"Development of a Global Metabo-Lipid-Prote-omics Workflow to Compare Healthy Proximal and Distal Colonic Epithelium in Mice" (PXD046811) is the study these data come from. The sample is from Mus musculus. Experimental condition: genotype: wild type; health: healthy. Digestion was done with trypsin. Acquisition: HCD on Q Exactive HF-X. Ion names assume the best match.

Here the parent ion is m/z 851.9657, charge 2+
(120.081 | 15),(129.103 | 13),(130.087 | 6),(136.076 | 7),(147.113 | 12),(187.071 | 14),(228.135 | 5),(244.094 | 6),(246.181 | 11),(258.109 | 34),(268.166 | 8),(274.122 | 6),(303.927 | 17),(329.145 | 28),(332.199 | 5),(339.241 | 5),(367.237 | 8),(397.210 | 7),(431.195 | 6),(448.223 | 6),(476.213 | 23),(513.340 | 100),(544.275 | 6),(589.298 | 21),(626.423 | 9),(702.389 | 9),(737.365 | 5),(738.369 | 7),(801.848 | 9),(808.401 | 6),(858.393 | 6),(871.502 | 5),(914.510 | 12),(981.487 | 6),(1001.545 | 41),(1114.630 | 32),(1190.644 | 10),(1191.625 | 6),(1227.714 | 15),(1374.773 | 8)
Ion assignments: {"y1 +K": 147.113, "y2 +V": 246.181, "y5 +PGL": 513.340, "y6 +I": 626.423, "y8 +C(+57.02)Q": 914.510, "y9 +S": 1001.545, "y10 +L": 1114.630, "y11 +L": 1227.714, "y12 +F": 1374.773, "b2 +DA": 187.071, "b3 +A": 258.109, "b4 +A": 329.145, "b5 +F": 476.213, "b6 +L": 589.298, "y1-H2O": 129.103, "y1-NH3": 130.087, "a5": 448.223, "IPG internal": 268.166, "AFL internal": 332.199, "PGLV internal": 367.237, "imm. F": 120.081}
Leading candidate: DAAAFLLSC(+57.02)QIPGLVK
Estimated probability: 0.99
Modifications: carbamidomethylation on C9
Precursor error: +2.6 ppm
Intensity explained: 76%
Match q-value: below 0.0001
Order not shown by the fragments: D1-A2, C9-Q10, P12-L14